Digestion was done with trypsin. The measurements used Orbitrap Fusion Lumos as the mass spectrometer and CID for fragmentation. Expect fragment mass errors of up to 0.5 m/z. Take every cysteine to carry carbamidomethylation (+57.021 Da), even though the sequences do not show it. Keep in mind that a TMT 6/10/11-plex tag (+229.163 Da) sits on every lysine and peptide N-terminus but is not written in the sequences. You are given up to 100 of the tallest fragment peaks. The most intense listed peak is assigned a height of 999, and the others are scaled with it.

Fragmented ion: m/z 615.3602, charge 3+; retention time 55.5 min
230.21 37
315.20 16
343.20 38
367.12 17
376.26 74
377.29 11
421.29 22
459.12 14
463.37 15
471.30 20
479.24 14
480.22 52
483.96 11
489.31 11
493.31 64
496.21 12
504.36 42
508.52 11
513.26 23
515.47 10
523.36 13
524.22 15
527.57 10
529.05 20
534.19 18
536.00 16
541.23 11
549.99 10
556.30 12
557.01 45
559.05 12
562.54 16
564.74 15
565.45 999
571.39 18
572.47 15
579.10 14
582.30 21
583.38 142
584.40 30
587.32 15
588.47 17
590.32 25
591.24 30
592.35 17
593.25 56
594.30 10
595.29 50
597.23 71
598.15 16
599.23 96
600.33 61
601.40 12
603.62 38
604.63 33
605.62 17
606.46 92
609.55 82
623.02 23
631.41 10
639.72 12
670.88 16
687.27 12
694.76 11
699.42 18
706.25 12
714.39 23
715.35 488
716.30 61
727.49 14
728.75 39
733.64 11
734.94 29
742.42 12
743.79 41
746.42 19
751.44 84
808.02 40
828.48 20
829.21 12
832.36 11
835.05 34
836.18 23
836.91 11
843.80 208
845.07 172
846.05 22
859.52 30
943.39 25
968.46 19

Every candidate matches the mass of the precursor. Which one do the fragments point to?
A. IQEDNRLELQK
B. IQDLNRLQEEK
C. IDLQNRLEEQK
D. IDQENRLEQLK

The peptide is IQEDNRLELQK (A).

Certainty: 0.99
Ion assignments: 343.20 -> b1, 376.26 -> y1, 377.29 -> y1+i, 471.30 -> b2, 493.31 -> b6(2+), 504.36 -> y2, 565.45 -> y7(2+), 582.30 -> b3-18, 583.38 -> b3-17, 584.40 -> b3-17+i, 609.55 -> precursor-18(3+), 623.02 -> y8(2+), 715.35 -> b4, 716.30 -> b4+i, 734.94 -> b10(2+), 751.44 -> y10(2+), 859.52 -> y5